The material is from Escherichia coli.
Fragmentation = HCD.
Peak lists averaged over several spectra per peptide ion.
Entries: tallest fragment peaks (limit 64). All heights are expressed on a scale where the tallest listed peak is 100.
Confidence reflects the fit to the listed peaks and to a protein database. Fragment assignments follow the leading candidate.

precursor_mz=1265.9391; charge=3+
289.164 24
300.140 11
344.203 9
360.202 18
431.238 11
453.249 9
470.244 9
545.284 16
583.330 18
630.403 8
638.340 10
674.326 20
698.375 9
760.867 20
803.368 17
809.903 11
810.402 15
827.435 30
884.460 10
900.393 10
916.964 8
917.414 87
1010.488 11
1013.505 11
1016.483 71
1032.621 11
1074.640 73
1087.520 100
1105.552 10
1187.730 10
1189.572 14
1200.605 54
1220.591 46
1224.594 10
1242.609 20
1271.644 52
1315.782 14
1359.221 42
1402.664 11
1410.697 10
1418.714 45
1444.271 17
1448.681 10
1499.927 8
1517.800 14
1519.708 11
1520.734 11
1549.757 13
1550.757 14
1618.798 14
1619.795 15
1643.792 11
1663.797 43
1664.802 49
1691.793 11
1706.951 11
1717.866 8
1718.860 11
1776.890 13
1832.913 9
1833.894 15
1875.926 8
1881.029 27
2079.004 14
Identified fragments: y3+ +GGR = 289.164; y4+ +A = 360.202; y6+ +NA = 545.284; y8+ +EE = 803.368; y9+ +N = 917.414; y10+ +V = 1016.483; y11+ +A = 1087.520; y12+ +L = 1200.605; y13+ +A = 1271.644; y14+ +F = 1418.714; y15+ +M = 1549.757; b3+ +MLV = 344.203; b4+ +S = 431.238; b6+ +QD = 674.326; b11+ = 1220.591; b13+ +PM = 1448.681; b15+ +AV = 1618.798; b15++ = 809.903; b16+ +V = 1717.866; b21++ = 1189.572; y9-NH3+ = 900.393; internal PMA = 300.140; b15++ isotope = 810.402; y15+ isotope = 1550.757; b15+ isotope = 1619.795; b16+ isotope = 1718.860
Possible peptides:
1. MLVSQDKTTTDPMAVVDWIN[+0.9840]MFALAVNEENAAGGR: 0.99
Modified residues: deamidation on N20
Elemental formula: C163H259N43O55S3
Monoisotopic mass: 3794.7954 Da
Cleavages seen: 18 of 34
Protein match: L-serine dehydratase 2 (sdaB, P30744)